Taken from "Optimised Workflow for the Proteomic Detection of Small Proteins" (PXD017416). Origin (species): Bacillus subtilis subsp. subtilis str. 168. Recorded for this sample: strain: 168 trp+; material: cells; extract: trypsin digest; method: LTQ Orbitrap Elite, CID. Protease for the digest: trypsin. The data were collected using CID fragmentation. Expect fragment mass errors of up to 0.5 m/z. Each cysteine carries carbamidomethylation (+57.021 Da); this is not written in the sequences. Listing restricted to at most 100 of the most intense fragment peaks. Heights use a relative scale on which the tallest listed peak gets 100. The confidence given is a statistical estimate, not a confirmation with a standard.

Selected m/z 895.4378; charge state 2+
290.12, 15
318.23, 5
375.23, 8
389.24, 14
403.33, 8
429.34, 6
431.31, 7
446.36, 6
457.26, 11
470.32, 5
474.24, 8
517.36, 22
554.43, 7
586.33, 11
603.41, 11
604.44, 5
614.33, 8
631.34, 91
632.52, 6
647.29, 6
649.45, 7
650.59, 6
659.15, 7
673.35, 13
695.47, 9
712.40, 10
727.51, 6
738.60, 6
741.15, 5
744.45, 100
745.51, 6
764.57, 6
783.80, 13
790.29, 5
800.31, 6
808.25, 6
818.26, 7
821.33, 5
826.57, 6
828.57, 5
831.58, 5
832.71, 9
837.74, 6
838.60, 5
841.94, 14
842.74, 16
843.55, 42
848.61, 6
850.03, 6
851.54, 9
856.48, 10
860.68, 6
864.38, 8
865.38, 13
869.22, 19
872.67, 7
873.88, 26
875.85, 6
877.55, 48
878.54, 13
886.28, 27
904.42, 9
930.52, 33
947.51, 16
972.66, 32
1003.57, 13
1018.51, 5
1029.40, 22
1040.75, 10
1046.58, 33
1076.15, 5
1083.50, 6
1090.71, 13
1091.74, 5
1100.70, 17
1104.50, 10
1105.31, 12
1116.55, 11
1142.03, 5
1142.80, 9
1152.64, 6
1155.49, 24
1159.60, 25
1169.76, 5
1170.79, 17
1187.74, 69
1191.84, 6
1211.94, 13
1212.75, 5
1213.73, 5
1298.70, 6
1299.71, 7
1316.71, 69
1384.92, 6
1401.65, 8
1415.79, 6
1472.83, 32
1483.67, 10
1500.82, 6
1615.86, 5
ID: [+26.0157]-QYGVESQEVLNQVDR (75%)
Observed mass: 1788.861 Da
Assigned peaks:
  744.45 y6
  631.34 y5
  1187.74 y10
  1316.71 y11
  843.55 y7
  1046.58 b9
  930.52 b8-NH3
  1472.83 y13
  972.66 y8
  1159.60 b10
  517.36 y4
  1100.70 y9
  947.51 b8
  290.12 y2 or a2
  389.24 y3
  673.35 b6-NH3
  603.41 b5
  586.33 b5-NH3
  457.26 b4-NH3
  474.24 b4
  375.23 b3
  614.33 y5-NH3
  1401.65 b12
  1299.71 y11-NH3
  632.52 y5 isotope
  826.57 y7-NH3
  1415.79 y12
  1298.70 y11-H2O
  745.51 y6 isotope
  1500.82 b13
  727.51 y6-NH3
  446.36 a4
  1615.86 b14
  318.23 b2
  604.44 b5 isotope
  1169.76 y10-H2O